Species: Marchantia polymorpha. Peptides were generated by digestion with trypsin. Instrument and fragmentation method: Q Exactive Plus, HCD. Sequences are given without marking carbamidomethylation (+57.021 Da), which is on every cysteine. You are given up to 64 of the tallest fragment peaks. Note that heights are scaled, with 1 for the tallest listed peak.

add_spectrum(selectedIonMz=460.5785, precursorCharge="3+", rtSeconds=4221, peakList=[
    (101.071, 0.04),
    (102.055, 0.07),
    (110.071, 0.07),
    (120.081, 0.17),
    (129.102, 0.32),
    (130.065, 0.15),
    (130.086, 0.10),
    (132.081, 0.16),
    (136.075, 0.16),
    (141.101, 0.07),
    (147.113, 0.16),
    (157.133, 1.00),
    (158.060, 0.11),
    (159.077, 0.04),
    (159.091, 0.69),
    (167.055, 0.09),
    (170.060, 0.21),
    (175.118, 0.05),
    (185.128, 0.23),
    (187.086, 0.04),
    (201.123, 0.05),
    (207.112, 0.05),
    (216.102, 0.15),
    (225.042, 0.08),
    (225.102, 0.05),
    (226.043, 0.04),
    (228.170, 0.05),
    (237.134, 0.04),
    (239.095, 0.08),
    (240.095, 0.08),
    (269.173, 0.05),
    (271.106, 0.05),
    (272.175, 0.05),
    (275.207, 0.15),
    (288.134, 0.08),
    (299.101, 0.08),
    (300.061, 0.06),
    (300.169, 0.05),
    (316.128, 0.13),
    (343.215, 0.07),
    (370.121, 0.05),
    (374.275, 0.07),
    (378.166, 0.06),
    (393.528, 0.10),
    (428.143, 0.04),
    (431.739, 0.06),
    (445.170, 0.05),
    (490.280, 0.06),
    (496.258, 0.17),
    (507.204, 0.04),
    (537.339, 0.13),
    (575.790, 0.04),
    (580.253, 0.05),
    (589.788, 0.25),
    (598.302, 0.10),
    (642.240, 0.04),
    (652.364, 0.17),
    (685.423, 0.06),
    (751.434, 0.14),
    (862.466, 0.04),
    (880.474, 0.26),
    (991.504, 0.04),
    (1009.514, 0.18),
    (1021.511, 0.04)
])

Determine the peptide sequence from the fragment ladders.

With m/z 460.5785 and charge 3+, the precursor has a neutral mass of 1378.714 Da.

y ladder from the C-terminus, baseline water + proton = 19.018:
y1 147.113: +128.095 = K
y2 275.207: +128.094 = K
y3 374.275: +99.068 = V
y4 537.339: +163.064 = Y
y5 652.364: +115.025 = D
y6 751.434: +99.070 = V
y7 880.474: +129.040 = E
y8 1009.514: +129.040 = E
Interval from the last y ion to the full peptide (MH+): 370.21 = a gap of unknown composition

The steps fix [370.21 Da]EEVDYVKK, where a mass stands for residues that they leave open.

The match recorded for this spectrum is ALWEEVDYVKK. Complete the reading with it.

Gap 370.21 -> ALW (370.200)
The whole peptide comes to 1378.713 Da, against 1378.714 measured.

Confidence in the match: 0.99
Fragment annotation: 102.055 = immonium E, 129.102 = y1-H2O, 130.086 = y1-NH3, 136.075 = immonium Y, 147.113 = y1, 157.133 = a2, 159.091 = immonium W, 185.128 = b2, 228.170 = internal-VK, 269.173 = y4++, 272.175 = internal-LW-CO, 275.207 = y2, 288.134 = internal-WE-CO, 300.169 = internal-LW, 316.128 = internal-WE, 343.215 = a3, 374.275 = y3, 378.166 = internal-VDY, 431.739 = y7-H2O++, 445.170 = internal-WEE, 496.258 = y8-H2O++, 507.204 = internal-EVDY, 537.339 = y4, 589.788 = y9-NH3++, 598.302 = y9++, 652.364 = y5, 751.434 = y6, 862.466 = y7-H2O, 880.474 = y7, 991.504 = y8-H2O, 1009.514 = y8